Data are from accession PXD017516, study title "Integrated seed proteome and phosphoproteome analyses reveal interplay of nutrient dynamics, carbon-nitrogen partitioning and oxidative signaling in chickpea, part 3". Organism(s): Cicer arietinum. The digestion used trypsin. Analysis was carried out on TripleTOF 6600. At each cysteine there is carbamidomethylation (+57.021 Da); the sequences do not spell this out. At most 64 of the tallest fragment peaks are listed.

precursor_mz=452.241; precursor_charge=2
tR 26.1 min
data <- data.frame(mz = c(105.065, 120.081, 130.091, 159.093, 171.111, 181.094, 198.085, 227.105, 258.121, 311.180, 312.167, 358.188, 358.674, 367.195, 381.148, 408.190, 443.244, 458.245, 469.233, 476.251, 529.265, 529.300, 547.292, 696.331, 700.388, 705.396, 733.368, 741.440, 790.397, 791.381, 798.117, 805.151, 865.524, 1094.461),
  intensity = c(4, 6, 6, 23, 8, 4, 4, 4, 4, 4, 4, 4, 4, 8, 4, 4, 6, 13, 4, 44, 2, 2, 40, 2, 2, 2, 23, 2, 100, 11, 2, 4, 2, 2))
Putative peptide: LGWAPTMK
Match probability: 98%
Competing matches: -
Monoisotopic mass: 902.4684 Da
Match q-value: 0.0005
Peaks accounted for:
  159.093 immonium W
  171.111 b2
  358.188 y6-H2O²⁺
  358.674 y6-NH3²⁺
  367.195 y6²⁺
  443.244 precursor-H2O²⁺
  458.245 y4-H2O
  476.251 y4
  547.292 y5
  733.368 y6
  790.397 y7